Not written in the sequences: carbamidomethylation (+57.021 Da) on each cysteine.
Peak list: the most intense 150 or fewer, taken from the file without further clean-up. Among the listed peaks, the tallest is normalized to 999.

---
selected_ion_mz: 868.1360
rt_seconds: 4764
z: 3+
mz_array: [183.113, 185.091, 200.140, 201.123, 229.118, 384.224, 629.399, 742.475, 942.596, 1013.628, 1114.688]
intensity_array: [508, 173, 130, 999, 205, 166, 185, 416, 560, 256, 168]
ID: EVAKKTDDVAGDGTTTATVLAQALVK
Est. probability: 0.60
Could also be: another sequence or form [0.40]
Fragment ions:
200.140 → internal AK
201.123 → a2+
229.118 → b2+
384.224 → internal LAQA
629.399 → y6+
742.475 → y7+
942.596 → y9+
1013.628 → y10+
1114.688 → y11+

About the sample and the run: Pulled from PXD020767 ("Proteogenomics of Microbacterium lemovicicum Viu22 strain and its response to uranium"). The specimen is from Microbacterium sp. LEw-1055. Recorded for this sample: strain: Viu22. The protease here was trypsin. The spectra were recorded on Q Exactive HF.